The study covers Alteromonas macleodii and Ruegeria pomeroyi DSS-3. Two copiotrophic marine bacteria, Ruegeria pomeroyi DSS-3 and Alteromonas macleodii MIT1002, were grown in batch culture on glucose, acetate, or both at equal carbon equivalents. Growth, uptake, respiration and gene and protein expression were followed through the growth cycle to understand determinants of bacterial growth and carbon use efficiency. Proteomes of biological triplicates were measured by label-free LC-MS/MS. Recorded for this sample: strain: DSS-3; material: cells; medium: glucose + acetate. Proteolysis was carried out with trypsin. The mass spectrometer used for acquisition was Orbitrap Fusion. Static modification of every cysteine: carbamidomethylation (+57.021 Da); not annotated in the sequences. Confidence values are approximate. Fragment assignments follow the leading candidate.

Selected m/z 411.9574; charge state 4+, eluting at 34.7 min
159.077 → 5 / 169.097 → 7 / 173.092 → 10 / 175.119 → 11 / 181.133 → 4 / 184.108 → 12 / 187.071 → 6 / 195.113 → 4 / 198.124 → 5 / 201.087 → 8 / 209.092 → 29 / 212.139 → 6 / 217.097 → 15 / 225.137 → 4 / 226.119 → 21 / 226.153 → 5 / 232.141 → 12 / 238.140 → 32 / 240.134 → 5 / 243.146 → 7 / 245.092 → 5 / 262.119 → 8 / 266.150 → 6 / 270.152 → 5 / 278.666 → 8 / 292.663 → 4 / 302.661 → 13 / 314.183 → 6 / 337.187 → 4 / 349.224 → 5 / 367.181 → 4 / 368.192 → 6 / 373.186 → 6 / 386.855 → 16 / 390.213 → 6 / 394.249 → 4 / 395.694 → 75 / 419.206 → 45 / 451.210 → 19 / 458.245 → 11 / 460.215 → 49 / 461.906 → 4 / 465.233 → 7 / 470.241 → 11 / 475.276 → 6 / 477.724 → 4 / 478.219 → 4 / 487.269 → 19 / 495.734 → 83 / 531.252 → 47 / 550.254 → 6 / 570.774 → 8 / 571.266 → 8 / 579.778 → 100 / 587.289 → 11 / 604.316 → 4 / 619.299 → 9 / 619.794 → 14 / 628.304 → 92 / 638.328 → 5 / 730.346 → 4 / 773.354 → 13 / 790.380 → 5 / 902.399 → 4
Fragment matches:
y1	175.119
y2	232.141
y4	475.276
y4 2+	238.140
y5	604.316
y5 2+	302.661
y6 2+	367.181
y7	790.380
y7 2+	395.694
y8 2+	460.215
y9 2+	495.734
y10 2+	531.252
y11 2+	579.778
y11 3+	386.855
y12 2+	628.304
y12 3+	419.206
y13 3+	461.906
b2	262.119
b3	390.213
b4	487.269
b5 2+	292.663
y4-NH3	458.245
y5-NH3	587.289
y7-NH3	773.354
y8-NH3	902.399
y8-H2O 2+	451.210
y11-H2O 2+	570.774
y11-NH3 2+	571.266
y12-H2O 2+	619.299
y12-NH3 2+	619.794
b2-NH3	245.092
b3-NH3	373.186
b4-NH3	470.241
b6-NH3	638.328
int. EG-CO	159.077
int. PA	169.097
int. AE-CO	173.092
int. EG	187.071
int. PP	195.113
int. AE	201.087
int. KP	226.153
int. PAA	240.134
int. NK	243.146
int. PPA	266.150
int. PPAA	337.187
Sequences that fit:
#1 FNKPPAAEGEESRGR: confident, 99%
PTMs: none | Chemical formula: C69H109N23O24 | Calculated monoisotopic mass: 1643.8016 Da | Precursor error: -0.7 ppm | Matched intensity: 84% | Backbone bonds with an ion: 12 of 14 | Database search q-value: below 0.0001 | Protein match: Pterin-binding enzyme domain protein (SPO1863, Q5LSA5) | Location: 328-342 | Species: Ruegeria pomeroyi | Neutral mass: 1643.800 Da | Order not shown by the fragments: F1-N2, S12-R13